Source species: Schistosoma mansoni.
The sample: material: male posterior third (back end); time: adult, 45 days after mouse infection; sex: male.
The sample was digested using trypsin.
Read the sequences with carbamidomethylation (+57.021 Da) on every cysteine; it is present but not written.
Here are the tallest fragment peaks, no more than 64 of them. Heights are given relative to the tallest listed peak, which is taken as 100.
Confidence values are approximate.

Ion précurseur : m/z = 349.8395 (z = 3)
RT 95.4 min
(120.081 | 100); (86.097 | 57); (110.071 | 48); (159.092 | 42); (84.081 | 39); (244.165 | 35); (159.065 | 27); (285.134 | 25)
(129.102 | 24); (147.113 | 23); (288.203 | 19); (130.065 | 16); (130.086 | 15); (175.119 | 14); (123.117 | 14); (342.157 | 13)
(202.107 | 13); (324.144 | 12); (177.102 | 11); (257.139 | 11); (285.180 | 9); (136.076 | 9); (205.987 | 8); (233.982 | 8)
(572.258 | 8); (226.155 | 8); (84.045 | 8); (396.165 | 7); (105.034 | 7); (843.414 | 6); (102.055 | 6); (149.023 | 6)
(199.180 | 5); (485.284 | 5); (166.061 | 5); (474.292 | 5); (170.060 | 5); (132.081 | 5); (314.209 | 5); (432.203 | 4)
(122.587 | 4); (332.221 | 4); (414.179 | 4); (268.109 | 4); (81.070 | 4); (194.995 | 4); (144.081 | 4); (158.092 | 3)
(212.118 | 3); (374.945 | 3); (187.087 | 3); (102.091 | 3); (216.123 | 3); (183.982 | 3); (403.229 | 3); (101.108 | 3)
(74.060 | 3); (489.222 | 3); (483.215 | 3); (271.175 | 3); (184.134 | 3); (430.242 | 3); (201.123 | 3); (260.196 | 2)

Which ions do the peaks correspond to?
ion	m/z
y1++	74.06
Imm-E-H2O	84.05
Imm-K-NH3	84.08
Imm-K	101.11
Imm-E	102.06
Imm-H	110.07
Imm-F	120.08
y2++	122.59
y1-H2O	129.10
y1-NH3	130.09
y1	147.11
Imm-W	159.09
a2	177.10
b2-H2O	187.09
y2-H2O	226.16
y2	244.17
int FH-CO	257.14
int FH	285.13
b3-H2O	324.14
b3	342.16
int HFE-H2O	396.17
int HFE	414.18
y3	430.24
int FHF	432.20
b4	489.22
y6	843.41

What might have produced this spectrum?
GFHFEWPK (0.99)

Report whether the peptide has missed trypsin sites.
No.

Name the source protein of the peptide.
Putative frizzled (A0A3Q0KT77), residues 124 to 131; the same sequence is also encoded elsewhere (other genes: 1).

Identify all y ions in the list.
y1, y2, y3 and y6.